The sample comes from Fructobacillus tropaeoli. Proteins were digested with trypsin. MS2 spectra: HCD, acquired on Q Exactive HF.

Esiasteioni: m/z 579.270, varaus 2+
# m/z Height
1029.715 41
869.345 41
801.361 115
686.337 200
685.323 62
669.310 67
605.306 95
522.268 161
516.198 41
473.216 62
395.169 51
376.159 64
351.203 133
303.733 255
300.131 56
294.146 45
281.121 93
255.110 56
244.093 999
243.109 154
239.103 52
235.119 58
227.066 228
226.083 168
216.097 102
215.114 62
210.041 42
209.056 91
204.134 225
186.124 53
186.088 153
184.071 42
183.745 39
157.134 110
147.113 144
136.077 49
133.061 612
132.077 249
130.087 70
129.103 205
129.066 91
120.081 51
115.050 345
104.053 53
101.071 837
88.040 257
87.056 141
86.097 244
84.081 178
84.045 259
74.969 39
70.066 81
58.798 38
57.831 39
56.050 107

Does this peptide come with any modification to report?
Negative.

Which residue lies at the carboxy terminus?
Tyrosine, i.e. Y.

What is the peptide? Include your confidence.
* DQIDGRPHGY, 99%

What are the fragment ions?
239.103 y2
376.159 y3
473.216 y4
686.337 y6
801.361 y7
244.093 b2
685.323 b6
669.310 y6-NH3
226.083 b2-H2O
227.066 b2-NH3
88.040 a1
216.097 a2
70.066 imm. P
84.045 imm. Q-NH3
86.097 imm. L/I
101.071 imm. Q
136.077 imm. Y

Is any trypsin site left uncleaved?
None present.

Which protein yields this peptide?
Small ribosomal subunit protein uS14 (rpsN, A0A3F3H7H5), residues 52 to 61.

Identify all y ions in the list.
y2, y3, y4, y6 and y7.

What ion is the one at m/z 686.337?
m/z 686.337: y6, the last 6 residues (GRPHGY), charge 1+.